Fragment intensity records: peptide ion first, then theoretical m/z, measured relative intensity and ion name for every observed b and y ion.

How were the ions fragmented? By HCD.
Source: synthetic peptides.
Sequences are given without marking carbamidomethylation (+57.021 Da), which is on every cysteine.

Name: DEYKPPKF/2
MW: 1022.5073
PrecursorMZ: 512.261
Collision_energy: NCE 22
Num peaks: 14
166.086 34 y1
245.077 100 b2
294.181 7 y2
390.226 47 y6(2+)
391.234 5 y3
408.140 22 b3
429.721 39 b7(2+)
454.747 21 y7(2+)
488.287 87 y4
536.235 9 b4
616.382 35 y5
730.341 8 b6
779.445 83 y6
858.436 25 b7

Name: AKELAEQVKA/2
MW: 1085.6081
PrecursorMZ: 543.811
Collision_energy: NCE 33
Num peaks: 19
200.139 80 b2
218.150 65 y2
317.218 19 y3
321.676 2 b6(2+)
329.182 45 b3
385.706 3 b7(2+)
442.266 12 b4
445.277 15 y4
499.287 5 b9(2+)
508.293 46 y9(2+)
513.303 18 b5
574.320 21 y5
642.346 12 b6
645.357 49 y6
758.441 52 y7
770.404 15 b7
869.473 38 b8
887.483 100 y8
1015.578 2 y9

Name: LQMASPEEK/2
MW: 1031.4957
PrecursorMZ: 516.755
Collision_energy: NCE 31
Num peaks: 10
147.113 11 y1
242.150 54 b2
276.155 14 y2
373.190 2 b3
405.198 1 y3
502.251 51 y4
589.283 25 y5
660.320 31 y6
791.360 100 y7
919.419 4 y8

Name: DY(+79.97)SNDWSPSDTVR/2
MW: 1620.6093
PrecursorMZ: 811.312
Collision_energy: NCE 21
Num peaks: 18
175.119 9 y1
274.187 2 y2
359.064 21 b2
375.235 5 y3
446.096 9 b3
490.262 3 y4
560.139 9 b4
577.294 2 y5
674.347 99 y6
675.166 30 b5
761.379 100 y7
861.245 33 b6
947.458 28 y8
948.277 29 b7
1062.485 12 y9
1176.528 7 y10
1247.389 1 b10
1263.560 17 y11

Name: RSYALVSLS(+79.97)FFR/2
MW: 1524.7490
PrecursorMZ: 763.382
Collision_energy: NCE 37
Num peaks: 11
175.119 100 y1
244.140 8 b2
322.187 12 y2
389.216 31 b7(2+)
407.204 5 b3
469.256 19 y3
478.241 16 b4
591.325 36 b5
690.393 76 b6
777.425 38 b7
890.509 11 b8

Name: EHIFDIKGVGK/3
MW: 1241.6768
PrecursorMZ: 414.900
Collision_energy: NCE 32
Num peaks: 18
147.113 10 y1
204.134 46 y2
244.663 12 y5(2+)
267.109 65 b2
301.205 40 y6(2+)
303.203 7 y3
358.719 3 y7(2+)
360.224 100 y4
380.193 33 b3
432.253 11 y8(2+)
488.319 59 y5
488.795 3 y9(2+)
527.261 3 b4
601.403 7 y6
642.288 17 b5
716.430 13 y7
755.372 3 b6
863.499 10 y8

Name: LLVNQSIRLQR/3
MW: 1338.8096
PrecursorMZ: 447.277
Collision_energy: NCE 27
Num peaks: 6
175.119 2 y1
227.175 8 b2
450.772 2 y7(2+)
507.794 21 y8(2+)
557.328 100 y9(2+)
613.870 28 y10(2+)

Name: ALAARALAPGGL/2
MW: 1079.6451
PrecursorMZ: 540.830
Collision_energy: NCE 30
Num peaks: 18
132.102 8 y1
185.128 9 b2
189.123 9 y2
246.145 4 y3
256.166 2 b3
343.198 92 y4
414.235 18 y5
446.772 2 b10(2+)
475.283 3 b11(2+)
483.304 3 b5
554.341 5 b6
667.425 24 b7
738.462 100 b8
754.457 2 y8
825.494 5 y9
892.536 10 b10
896.531 22 y10
949.558 10 b11